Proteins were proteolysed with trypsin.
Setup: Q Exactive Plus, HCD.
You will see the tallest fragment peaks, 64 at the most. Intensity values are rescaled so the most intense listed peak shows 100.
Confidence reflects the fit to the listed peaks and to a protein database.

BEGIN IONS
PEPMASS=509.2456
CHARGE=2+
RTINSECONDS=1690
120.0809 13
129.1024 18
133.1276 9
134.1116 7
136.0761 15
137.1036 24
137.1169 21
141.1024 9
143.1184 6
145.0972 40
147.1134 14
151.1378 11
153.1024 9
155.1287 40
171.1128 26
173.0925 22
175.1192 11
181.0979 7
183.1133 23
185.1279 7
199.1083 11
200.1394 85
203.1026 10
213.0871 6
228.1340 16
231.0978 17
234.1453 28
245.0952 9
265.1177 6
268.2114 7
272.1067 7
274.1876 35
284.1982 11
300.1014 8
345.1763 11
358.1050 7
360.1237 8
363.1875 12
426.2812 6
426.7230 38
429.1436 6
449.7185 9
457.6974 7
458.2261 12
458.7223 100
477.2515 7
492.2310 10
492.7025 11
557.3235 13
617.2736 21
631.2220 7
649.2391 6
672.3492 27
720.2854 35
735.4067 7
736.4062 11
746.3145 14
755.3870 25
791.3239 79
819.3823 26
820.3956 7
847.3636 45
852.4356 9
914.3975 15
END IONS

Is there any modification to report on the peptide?
Yes. Present: oxidation on M3 and a heavy SILAC label on K9.

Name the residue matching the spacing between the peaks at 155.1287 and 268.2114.
A residue mass of 113.0841, that of leucine or isoleucine (L/I), matches the observed gap of 113.0827.

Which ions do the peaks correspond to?
y1 at 155.1287 | y2 at 268.2114 | y4 at 426.2812 | y5 at 557.3235 | y6 at 672.3492 | y7 at 819.3823 | y8++ at 458.7223 | b2 at 199.1083 | b6 at 649.2391 | y1-H2O at 137.1169 | y7-CH4SO at 755.3870 | y8-CH4SO at 852.4356 | y8-CH4SO++ at 426.7230 | y8-H2O++ at 449.7185 | b2-H2O at 181.0979 | b6-H2O at 631.2220 | a2 at 171.1128 | int. PM(ox)D at 360.1237

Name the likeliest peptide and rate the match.
TPM(ox)DMGTIK(+8)
P(correct): 99%

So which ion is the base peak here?
Ion: y8++. m/z: 458.7223. Corresponds to the last 8 residues (PMDMGTIK), charge 2+.

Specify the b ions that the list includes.
b2 and b6.

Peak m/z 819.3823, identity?
m/z 819.3823, ion y7, the last 7 residues (MDMGTIK), charge 1+.